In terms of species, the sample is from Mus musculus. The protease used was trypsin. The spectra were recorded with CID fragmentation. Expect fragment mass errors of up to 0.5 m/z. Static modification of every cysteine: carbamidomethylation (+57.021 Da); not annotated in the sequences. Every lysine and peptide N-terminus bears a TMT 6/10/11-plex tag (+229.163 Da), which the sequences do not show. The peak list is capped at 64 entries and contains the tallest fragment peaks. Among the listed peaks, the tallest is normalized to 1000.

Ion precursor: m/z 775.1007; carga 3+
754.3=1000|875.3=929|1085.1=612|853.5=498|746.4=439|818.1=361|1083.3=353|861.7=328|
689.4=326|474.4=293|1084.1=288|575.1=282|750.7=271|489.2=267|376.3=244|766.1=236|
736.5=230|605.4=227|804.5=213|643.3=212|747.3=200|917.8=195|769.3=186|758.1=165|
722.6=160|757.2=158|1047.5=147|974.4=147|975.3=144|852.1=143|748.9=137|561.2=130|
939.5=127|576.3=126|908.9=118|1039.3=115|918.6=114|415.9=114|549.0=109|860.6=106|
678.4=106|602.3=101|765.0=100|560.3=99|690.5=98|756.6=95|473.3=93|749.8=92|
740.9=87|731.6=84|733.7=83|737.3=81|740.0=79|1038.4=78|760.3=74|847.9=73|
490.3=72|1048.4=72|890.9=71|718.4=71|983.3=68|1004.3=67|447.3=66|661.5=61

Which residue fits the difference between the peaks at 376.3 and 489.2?
The match is leucine or isoleucine (L/I): gap 112.9, residue mass 113.1.

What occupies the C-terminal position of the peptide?
Lysine [K].

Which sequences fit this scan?
- SEEVRPAGMVWYSILK [99%]

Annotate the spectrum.
376.3 (y_1), 415.9 (b_5++), 489.2 (y_2), 490.3 (y_2 isotope), 575.1 (b_3), 576.3 (b_3 isotope), 602.3 (y_3), 643.3 (b_10++), 689.4 (y_4), 690.5 (y_4 isotope), 736.5 (b_11++), 769.3 (precursor-H2O+++), 818.1 (b_12++), 861.7 (b_13++), 875.3 (y_13++), 917.8 (b_14++), 939.5 (y_14++), 974.4 (b_15++), 1004.3 (y_15++)

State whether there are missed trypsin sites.
Missed sites: 0.

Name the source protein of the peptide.
Astrotactin-2 (Astn2, Q80Z10), residues 1313 to 1328 (not unique: other genes encoding it, 1).